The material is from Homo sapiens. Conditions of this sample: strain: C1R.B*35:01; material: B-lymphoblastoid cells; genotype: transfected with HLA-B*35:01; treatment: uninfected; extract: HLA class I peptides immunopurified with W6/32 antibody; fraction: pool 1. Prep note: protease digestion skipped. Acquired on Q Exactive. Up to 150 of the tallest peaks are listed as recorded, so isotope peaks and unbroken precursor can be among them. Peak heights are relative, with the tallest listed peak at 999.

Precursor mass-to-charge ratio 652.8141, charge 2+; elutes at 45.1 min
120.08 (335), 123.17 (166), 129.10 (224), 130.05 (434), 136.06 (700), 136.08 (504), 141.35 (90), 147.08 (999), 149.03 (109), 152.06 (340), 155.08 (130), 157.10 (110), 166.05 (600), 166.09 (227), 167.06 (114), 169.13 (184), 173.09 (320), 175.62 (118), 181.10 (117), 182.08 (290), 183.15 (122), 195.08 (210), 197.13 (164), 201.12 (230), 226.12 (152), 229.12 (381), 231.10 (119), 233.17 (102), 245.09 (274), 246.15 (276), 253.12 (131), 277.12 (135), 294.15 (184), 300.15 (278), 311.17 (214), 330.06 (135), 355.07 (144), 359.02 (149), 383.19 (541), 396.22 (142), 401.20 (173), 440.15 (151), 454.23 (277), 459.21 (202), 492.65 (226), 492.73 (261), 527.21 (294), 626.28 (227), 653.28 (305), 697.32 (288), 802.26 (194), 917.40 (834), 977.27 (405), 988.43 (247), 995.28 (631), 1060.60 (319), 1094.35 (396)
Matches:
1. NPDEAVAYGAAVQ	99%
Mods: none
Explained intensity: 32%
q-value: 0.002
Order not shown by the fragments: N1-A5, Y8-G9
Matched peaks:
147.08	y1+
246.15	y2+
527.21	b5+
626.28	b6+
697.32	b7+
917.40	b9+
988.43	b10+
130.05	y1-NH3+
229.12	y2-NH3+
300.15	y3-NH3+
195.08	b2-NH3+
136.08	Y immonium